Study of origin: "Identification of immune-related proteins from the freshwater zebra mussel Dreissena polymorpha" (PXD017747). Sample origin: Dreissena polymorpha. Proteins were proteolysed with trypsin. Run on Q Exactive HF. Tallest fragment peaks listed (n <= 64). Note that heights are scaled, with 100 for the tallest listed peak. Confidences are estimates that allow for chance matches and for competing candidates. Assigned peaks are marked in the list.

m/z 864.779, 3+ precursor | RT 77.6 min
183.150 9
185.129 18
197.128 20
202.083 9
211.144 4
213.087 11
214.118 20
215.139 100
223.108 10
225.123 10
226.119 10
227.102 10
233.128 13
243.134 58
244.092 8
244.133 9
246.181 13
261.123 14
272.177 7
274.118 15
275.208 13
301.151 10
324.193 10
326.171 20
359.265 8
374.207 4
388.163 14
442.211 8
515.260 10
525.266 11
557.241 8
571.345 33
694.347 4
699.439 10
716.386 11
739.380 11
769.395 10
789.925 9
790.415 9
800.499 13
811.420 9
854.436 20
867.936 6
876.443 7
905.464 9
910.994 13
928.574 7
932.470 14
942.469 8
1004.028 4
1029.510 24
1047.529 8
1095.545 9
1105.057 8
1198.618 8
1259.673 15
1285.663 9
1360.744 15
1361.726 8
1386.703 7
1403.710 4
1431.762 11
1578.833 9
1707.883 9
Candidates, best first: unknown
Observed mass: 2591.315 Da